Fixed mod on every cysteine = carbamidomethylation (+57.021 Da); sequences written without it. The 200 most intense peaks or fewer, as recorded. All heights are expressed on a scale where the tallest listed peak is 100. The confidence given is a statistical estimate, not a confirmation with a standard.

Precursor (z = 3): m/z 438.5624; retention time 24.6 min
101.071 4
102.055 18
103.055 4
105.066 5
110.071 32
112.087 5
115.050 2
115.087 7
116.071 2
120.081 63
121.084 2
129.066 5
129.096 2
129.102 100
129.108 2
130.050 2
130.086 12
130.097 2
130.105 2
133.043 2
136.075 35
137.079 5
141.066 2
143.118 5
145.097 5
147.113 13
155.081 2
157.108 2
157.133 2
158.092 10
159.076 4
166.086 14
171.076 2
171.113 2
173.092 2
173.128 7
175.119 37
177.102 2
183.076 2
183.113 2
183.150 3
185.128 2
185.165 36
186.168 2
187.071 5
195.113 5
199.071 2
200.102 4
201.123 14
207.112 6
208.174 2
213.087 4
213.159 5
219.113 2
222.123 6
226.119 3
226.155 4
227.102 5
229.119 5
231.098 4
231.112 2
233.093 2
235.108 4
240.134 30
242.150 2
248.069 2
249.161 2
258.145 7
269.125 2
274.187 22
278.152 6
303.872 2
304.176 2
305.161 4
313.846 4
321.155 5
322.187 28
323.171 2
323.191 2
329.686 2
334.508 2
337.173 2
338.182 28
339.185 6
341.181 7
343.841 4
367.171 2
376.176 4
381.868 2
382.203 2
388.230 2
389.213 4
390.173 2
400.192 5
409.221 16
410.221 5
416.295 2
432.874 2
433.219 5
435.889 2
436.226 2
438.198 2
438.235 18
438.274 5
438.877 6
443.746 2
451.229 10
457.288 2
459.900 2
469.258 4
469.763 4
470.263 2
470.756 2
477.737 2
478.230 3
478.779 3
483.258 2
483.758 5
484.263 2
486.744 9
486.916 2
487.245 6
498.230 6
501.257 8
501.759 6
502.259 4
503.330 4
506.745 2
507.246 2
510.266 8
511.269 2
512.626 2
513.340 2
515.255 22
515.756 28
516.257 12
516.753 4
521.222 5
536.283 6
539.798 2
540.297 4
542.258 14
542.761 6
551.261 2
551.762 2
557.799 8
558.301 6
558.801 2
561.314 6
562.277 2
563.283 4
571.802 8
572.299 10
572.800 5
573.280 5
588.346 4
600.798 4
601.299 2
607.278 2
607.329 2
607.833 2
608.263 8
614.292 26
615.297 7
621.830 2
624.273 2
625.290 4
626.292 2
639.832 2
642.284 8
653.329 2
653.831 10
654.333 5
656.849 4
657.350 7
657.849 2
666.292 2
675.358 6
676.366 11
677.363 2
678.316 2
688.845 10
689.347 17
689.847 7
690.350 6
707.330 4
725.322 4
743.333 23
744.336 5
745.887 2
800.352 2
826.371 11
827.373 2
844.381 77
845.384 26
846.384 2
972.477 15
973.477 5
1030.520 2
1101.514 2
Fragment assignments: 175.119 = y1 +R, 322.187 = y2 +F, 451.229 = y3 +E, 226.119 = y3²⁺, 614.292 = y4 +Y, 743.333 = y5 +E, 844.381 = y6 +T, 972.477 = y7 +K, 486.744 = y7²⁺, 1101.514 = y8 +E, 551.261 = y8²⁺, 600.798 = y9²⁺ +V, 213.159 = b2 +LV, 157.108 = y1-H2O, 158.092 = y1-NH3, 304.176 = y2-H2O, 305.161 = y2-NH3, 433.219 = y3-H2O, 725.322 = y5-H2O, 826.371 = y6-H2O, 477.737 = y7-H2O²⁺, 478.230 = y7-NH3²⁺, 542.258 = y8-H2O²⁺, 185.165 = a2, 102.055 = E immonium, 112.087 = R-NH3 immonium, 120.081 = F immonium, 136.075 = Y immonium, 121.084 = F immonium 13C, 137.079 = Y immonium 13C, 186.168 = a2 13C, 323.191 = y2 13C, 487.245 = y7²⁺ 13C, 542.761 = y8-H2O²⁺ 13C, 551.762 = y8²⁺ 13C, 601.299 = y9²⁺ 13C, 615.297 = y4 13C, 744.336 = y5 13C, 827.373 = y6-H2O 13C, 845.384 = y6 13C, 846.384 = y6 13C2, 973.477 = y7 13C
Best match: LVEKTEYEFR (very high)
Cleavages seen: 9 of 9
From protein: Titin (TTN, Q8WZ42)
Measured neutral mass: 1312.665 Da
Order taken from the database: none

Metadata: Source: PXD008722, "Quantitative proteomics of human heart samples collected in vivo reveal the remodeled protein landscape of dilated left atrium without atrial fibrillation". Taxon: Homo sapiens. The sample: material: right atrium biopsy; clinical group: mitral valve regurgitation; fraction: 3. The proteins were cleaved with trypsin. MS2 spectra: HCD, acquired on Q Exactive.